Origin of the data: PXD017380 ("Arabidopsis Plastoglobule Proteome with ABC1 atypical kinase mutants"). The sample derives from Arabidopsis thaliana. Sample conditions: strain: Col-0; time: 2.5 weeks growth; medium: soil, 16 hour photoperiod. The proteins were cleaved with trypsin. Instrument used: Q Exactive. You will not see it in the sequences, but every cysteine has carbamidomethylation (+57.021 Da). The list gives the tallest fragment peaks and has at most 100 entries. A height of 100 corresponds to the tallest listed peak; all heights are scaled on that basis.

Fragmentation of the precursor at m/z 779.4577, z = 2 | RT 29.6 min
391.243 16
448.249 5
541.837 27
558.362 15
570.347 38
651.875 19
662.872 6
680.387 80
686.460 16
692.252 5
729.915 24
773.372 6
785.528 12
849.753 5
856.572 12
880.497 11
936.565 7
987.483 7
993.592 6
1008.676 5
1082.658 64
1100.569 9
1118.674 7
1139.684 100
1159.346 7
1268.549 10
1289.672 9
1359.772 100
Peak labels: [(558.362, "y_5"), (686.460, "y_6"), (785.528, "y_7"), (856.572, "y_8"), (1082.658, "y_10"), (541.837, "y_10++"), (1139.684, "y_11"), (570.347, "y_11++"), (651.875, "y_12++"), (1359.772, "y_13"), (680.387, "y_13++"), (729.915, "y_14++"), (773.372, "b_8")]
Possible peptides:
- VVGYGPEAVKGQLIK | 99%
Modified residues: none
Molecular formula: C72H120N18O20
Precursor error: +5.3 ppm
Intensity explained: 82%
Bonds covered: 9 of 14
Observed mass: 1556.901 Da